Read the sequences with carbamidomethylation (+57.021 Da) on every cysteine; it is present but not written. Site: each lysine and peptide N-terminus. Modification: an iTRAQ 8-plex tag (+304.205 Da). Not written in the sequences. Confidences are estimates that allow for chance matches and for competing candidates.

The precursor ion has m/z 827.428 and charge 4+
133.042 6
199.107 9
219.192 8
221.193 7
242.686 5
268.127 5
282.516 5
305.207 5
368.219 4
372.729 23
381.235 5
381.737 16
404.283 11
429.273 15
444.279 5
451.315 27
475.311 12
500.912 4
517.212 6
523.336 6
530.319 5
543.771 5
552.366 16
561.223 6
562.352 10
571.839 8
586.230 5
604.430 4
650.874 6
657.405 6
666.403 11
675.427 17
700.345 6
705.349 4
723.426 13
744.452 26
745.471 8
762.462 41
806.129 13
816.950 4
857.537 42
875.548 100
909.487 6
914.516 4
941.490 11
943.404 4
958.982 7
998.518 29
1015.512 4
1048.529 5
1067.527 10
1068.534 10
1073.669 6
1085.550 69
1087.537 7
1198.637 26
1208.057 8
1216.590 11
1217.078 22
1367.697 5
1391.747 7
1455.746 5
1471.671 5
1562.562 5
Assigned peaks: 133.042 -> imm(C(cam)), 199.107 -> internal PT, 404.283 -> b1, 451.315 -> y1, 475.311 -> b2, 552.366 -> y2, 562.352 -> b3, 666.403 -> y3, 675.427 -> b4, 723.426 -> y4, 744.452 -> b5-H2O, 762.462 -> b5, 857.537 -> b6-H2O, 875.548 -> b6, 941.490 -> y5, 998.518 -> y6, 1067.527 -> y7-H2O, 1068.534 -> y7-NH3, 1073.669 -> b8, 1085.550 -> y7, 1198.637 -> y8, 1208.057 -> y20-NH3++, 1216.590 -> y20++, 1391.747 -> b11
Potential peptides:
  VASISLPTSCASAGTQCLISGW[Dioxidation]GNTK: 90%
Molecular formula: C126[13C]14H232N38[15N]2O47S2; Explained intensity: 65%; Cleavages seen: 16 of 25; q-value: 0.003; Neutral mass: 3305.683 Da

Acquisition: Sample species: Phaeodactylum tricornutum. The protease used was trypsin. Measured on LTQ Orbitrap Velos.